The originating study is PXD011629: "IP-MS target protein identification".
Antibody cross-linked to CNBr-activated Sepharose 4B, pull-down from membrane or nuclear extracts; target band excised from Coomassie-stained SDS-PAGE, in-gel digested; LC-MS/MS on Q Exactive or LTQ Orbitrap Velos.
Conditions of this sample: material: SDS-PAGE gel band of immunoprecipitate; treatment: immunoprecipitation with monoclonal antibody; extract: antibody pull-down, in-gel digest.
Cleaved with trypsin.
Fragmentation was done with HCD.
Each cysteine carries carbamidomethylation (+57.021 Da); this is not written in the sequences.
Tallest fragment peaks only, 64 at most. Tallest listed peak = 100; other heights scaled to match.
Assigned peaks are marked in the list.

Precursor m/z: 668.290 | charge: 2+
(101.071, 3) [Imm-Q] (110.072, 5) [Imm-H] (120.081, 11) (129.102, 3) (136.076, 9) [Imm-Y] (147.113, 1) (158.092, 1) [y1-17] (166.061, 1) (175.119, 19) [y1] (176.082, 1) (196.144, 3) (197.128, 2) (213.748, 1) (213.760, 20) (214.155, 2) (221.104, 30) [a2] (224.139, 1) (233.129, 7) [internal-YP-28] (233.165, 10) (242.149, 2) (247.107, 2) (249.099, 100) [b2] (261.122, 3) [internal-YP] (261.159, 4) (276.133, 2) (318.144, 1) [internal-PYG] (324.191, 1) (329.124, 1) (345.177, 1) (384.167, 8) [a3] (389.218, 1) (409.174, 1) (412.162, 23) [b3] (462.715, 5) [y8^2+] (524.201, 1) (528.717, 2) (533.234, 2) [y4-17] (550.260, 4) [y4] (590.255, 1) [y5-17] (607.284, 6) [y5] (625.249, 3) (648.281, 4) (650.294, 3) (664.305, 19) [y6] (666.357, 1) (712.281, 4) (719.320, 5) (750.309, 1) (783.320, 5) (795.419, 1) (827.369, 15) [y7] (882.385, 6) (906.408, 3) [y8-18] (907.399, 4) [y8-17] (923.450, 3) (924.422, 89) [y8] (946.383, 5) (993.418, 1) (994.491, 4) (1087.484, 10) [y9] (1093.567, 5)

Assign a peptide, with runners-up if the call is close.
[-17.0265]-QHYPYGGPYDR
How sure: firm, 99%

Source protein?
AT-rich interactive domain-containing protein 1A (ARID1A, O14497, Homo sapiens), residues 1277 to 1287.

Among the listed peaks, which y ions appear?
y1, y4, y5, y6, y7, y8 and y9.

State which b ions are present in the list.
b2 and b3.